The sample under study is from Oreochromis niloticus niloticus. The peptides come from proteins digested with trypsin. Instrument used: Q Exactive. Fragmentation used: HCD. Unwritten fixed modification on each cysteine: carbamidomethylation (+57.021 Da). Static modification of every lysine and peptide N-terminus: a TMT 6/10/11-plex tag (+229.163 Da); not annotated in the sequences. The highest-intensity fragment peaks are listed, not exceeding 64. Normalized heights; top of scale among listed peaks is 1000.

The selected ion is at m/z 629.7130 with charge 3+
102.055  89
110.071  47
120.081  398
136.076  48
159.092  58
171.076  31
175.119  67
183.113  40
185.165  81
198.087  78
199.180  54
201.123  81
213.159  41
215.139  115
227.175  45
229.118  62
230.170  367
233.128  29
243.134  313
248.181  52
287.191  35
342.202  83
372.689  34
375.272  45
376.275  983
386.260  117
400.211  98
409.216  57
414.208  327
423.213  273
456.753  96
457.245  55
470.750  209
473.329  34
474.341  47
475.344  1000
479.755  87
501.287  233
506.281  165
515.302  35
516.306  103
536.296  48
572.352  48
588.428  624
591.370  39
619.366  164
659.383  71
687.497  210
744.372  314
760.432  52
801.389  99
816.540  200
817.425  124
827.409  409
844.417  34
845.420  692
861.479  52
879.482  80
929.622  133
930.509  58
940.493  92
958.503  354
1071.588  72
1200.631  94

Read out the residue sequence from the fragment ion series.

Precursor neutral mass is 1886.117 Da (m/z 629.7130, charge state 3+).

With water plus a proton (19.018) as the starting point, the y ladder from the C-terminus reads:
y1 376.275: +357.257 = K(+229.16)
y2 475.344: +99.069 = V
y3 588.428: +113.084 = L/I
y4 687.497: +99.069 = V
y5 816.540: +129.043 = E
y6 929.622: +113.082 = L/I
From the final y ion to the whole peptide (MH+): 957.50 = residues left unassigned

In the b series, reading runs from the N-terminus and begins at a proton (1.007):
b1 287.191: +286.184 = G with the terminal +229.16
b2 386.260: +99.069 = V
b3 501.287: +115.027 = D
b5 744.372: +243.085 = maybe D + Q, or E + N, or G + W; order not shown
b6 845.420: +101.048 = T
b7 958.503: +113.083 = L/I
b8 1071.588: +113.085 = L/I
b9 1200.631: +129.043 = E

Together the steps give GVD{243.085}TLLEVLVK, with each open stretch written as its mass. Each L may be isoleucine.

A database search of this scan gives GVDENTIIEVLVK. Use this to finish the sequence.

Gap 243.085 -> EN (243.086)
Peptide mass: 1886.113 Da (calculated).

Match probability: 99%
Fragment ions:
m/z 475.344: y2
m/z 376.275: y1
m/z 845.420: b6
m/z 588.428: y3
m/z 827.409: b6-H2O
m/z 230.170: cleaved tag
m/z 958.503: b7
m/z 744.372: b5
m/z 243.134: int(IE)
m/z 501.287: b3
m/z 687.497: y4
m/z 816.540: y5
m/z 929.622: y6
m/z 817.425: a6
m/z 386.260: b2
m/z 215.139: int(TI)
m/z 1200.631: b9
m/z 940.493: b7-H2O
m/z 102.055: imm E
m/z 342.202: int(IEV)
m/z 185.165: int(VL-CO)
m/z 201.123: int(EV-CO)
m/z 1071.588: b8
m/z 229.118: int(EV)
m/z 930.509: a7
m/z 199.180: int(II-CO)
m/z 227.175: int(II)
m/z 213.159: int(VL)
m/z 287.191: b1